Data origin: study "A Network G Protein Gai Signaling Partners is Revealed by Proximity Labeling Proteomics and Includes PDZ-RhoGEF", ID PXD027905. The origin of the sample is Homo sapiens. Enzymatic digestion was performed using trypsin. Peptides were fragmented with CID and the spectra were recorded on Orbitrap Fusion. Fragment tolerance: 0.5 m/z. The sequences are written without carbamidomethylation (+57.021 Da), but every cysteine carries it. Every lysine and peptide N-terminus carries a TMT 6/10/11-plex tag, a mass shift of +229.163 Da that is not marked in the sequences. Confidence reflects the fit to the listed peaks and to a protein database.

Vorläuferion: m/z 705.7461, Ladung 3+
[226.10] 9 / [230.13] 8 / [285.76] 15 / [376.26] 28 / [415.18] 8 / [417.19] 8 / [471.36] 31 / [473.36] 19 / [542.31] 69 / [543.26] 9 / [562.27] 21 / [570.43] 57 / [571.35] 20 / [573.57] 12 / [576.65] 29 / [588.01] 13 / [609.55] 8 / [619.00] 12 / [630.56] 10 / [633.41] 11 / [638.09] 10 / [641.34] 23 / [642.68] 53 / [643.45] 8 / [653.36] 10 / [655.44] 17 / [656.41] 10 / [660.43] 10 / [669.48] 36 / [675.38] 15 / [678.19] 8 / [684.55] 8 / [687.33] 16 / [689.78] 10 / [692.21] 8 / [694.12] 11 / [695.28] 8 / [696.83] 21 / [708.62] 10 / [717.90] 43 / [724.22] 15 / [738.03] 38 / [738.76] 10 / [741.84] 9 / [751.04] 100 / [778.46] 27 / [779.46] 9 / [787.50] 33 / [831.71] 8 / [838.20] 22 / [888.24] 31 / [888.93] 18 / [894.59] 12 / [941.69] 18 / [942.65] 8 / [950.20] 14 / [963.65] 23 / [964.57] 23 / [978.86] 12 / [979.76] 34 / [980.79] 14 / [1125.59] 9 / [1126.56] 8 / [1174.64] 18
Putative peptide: QKPEPLWHVPAQAR - 0.90
Elemental formula: C92[13C]8H157N25[15N]2O23
Calculated mass: 2114.2155 Da
Precursor mass error: +0.5 ppm
Matched intensity: 30%
Backbone bonds with an ion: 5 of 13
Protein match: Signal-induced proliferation-associated 1-like protein 3 (SIPA1L3, O60292)
Location: 1218-1231
Taxon: Homo sapiens
Interpreted peaks: 542.31 (y5), 641.34 (y6), 778.46 (y7), 1174.64 (y10), 588.01 (y10++), 941.69 (b4), 471.36 (b4++), 576.65 (b6++), 669.48 (b7++), 738.03 (b8++), 787.50 (b9++), 660.43 (b7-H2O++), 543.26 (y5 13C), 779.46 (y7 13C), 942.65 (b4 13C)